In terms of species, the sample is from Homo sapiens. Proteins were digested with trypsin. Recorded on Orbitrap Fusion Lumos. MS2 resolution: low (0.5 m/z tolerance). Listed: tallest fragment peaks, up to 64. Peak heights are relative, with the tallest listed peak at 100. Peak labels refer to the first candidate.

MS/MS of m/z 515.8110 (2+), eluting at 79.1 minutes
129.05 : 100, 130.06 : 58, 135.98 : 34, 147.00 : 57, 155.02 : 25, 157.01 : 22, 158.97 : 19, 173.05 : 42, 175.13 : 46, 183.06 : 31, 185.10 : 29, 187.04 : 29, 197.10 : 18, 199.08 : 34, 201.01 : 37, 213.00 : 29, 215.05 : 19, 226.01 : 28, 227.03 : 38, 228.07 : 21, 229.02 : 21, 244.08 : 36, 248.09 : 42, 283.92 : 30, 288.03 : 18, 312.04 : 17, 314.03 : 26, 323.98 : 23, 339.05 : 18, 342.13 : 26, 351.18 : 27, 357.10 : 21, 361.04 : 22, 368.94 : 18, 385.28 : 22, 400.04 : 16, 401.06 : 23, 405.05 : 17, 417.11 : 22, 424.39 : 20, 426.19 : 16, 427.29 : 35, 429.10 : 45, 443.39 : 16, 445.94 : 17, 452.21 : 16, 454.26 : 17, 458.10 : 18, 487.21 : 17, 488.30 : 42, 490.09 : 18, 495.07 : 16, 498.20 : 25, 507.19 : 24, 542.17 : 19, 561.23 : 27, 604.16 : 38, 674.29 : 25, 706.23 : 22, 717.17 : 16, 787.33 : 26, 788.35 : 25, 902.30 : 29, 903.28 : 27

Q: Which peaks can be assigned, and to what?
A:
147.00 → y1
248.09 → y2
361.04 → y3
490.09 → y4
561.23 → y5
674.29 → y6
787.33 → y7
902.30 → y8
244.08 → b2
357.10 → b3
129.05 → y1-H2O
226.01 → b2-H2O
227.03 → b2-NH3
339.05 → b3-H2O
452.21 → b4-H2O

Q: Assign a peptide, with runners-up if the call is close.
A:
- KDILAELTK [0.99]

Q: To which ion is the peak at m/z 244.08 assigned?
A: Peak m/z 244.08 -> b2: the first 2 residues (KD), charge 1+.

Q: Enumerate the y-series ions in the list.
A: y1, y2, y3, y4, y5, y6, y7 and y8.

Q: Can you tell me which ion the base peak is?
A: m/z 129.05, ion y1-H2O, the last residue (K), charge 1+ after loss of water.